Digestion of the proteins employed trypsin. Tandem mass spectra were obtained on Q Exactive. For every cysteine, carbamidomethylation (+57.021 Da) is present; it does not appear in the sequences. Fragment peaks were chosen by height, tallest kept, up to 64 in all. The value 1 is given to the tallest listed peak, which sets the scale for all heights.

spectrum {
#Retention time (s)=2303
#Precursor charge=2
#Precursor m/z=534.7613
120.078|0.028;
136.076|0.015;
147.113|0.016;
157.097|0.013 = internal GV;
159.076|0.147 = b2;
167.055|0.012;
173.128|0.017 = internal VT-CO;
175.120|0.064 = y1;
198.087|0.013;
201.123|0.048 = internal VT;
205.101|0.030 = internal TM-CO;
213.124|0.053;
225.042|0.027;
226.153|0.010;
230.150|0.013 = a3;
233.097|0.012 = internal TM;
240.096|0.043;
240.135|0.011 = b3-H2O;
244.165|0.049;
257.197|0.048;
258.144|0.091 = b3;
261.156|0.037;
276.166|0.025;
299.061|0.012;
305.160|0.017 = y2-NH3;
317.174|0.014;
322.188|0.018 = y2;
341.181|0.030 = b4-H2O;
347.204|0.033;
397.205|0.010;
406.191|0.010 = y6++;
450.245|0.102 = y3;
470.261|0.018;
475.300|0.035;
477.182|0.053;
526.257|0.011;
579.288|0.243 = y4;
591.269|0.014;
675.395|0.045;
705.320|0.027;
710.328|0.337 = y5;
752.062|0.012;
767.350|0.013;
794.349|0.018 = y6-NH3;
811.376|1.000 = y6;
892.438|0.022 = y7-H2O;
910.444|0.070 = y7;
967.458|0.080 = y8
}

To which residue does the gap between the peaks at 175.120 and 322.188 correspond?
The difference is 147.068, which corresponds to phenylalanine (F), residue mass 147.068.

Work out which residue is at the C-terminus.
R, that is, arginine.

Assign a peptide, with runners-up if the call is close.
TGVTMEQFR
Confidence in the match: 0.99

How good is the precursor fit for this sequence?
+1.0 ppm, based on a calculated m/z of 534.7608.

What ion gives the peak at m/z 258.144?
m/z 258.144 represents b3, namely the first 3 residues (TGV), charge 1+.